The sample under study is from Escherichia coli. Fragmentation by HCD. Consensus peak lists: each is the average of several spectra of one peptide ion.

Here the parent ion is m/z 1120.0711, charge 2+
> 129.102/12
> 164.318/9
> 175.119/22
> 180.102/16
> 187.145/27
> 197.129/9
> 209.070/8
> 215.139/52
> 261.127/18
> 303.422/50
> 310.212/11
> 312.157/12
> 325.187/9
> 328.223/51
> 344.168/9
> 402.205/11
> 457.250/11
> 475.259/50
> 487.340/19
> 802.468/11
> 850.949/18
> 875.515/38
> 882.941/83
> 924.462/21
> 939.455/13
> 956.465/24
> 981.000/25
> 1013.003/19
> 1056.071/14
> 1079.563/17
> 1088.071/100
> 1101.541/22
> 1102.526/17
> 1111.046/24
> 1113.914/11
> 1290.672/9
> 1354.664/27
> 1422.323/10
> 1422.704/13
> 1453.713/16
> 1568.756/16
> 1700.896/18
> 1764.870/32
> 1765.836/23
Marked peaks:
y1+ +R	175.119
y4+ +KAI	487.340
y7+ +LSD	802.468
y11+	1354.664
y12+ +V	1453.713
y13+ +D	1568.756
y15+ +PV	1764.870
y15++	882.941
y16++ +M[Oxidation]	956.465
y17++ +I	1013.003
b2+ +TI	215.139
b3+ +I	328.223
b4+ +M[Oxidation]	475.259
y11-CH4SO+	1290.672
y15-CH4SO+	1700.896
y15-CH4SO++	850.949
y16-CH4SO++	924.462
y17-CH4SO++	981.000
b2-H2O+	197.129
b3-H2O+	310.212
b4-H2O+	457.250
a2+	187.145
precursor-CH4SO++	1088.071
precursor-H2O++	1111.046
internal IM[Oxidation]	261.127
internal PVD	312.157
internal M[Oxidation]PV	344.168
ID: TIIM[Oxidation]PVDVFEM[Oxidation]ELSDKAIR
Probability: 0.99
Monoisotopic mass: 2238.1276 Da